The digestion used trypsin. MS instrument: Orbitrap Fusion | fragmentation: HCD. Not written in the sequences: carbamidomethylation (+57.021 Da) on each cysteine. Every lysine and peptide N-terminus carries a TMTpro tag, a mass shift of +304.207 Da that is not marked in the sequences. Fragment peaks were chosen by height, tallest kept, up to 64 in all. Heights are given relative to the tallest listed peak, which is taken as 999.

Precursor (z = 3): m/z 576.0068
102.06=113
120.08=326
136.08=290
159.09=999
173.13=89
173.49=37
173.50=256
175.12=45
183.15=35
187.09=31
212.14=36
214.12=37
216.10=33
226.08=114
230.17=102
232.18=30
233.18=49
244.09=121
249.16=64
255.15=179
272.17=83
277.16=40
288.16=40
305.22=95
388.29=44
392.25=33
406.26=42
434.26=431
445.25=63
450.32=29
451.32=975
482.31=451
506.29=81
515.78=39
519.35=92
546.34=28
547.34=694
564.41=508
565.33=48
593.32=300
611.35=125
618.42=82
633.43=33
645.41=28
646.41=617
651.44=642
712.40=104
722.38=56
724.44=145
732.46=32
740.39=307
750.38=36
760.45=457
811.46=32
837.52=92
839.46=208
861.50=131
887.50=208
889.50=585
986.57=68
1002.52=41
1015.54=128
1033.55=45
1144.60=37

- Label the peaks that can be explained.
  102.06 = immonium E | 159.09 = immonium W | 214.12 = internal VN | 216.10 = internal NE-28 | 226.08 = internal NE-18 | 244.09 = internal NE | 305.22 = cleaved tag | 406.26 = a(1) | 434.26 = b(1) | 451.32 = y(1) | 519.35 = a(2) | 547.34 = b(2) | 564.41 = y(2) | 618.42 = a(3) | 633.43 = y(3)-18 | 646.41 = b(3) | 651.44 = y(3) | 732.46 = a(4) | 760.45 = b(4) | 837.52 = y(4) | 861.50 = a(5) | 889.50 = b(5) | 1144.60 = b(7)-18

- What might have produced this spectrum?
  1. ELVNEWSLK, 99%